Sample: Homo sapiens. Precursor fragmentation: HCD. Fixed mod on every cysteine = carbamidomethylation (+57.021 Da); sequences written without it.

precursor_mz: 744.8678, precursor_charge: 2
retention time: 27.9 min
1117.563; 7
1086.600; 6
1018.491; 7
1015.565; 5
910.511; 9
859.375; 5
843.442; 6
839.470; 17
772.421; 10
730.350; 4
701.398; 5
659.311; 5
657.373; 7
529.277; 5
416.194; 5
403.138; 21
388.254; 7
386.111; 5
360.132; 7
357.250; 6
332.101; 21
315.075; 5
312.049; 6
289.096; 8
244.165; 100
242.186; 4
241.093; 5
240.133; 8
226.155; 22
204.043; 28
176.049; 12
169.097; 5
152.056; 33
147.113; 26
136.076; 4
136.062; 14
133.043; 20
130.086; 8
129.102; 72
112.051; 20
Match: (+43.01)-CQAADKAACLLPK (prob. 99%)
PTMs: carbamylation on the N-terminus | Chemical formula: C61H105N19O20S2 | Monoisotopic mass: 1487.7225 Da | Error: -1.0 ppm | Protein match: Albumin (ALB, P02768) | Position in protein: 193-205 | Protein's organism: Homo sapiens
Interpreted peaks:
y1-H2O: 129.10
y1-NH3: 130.09
imm. C(cam): 133.04
y1: 147.11
a1: 176.05
b1: 204.04
y2-H2O: 226.16
y2: 244.17
b2-NH3: 315.08
b2: 332.10
y3: 357.25
b3-NH3: 386.11
b3: 403.14
int. AACL: 416.19
y6: 701.40
b8: 859.38
y9: 1015.57
y10: 1086.60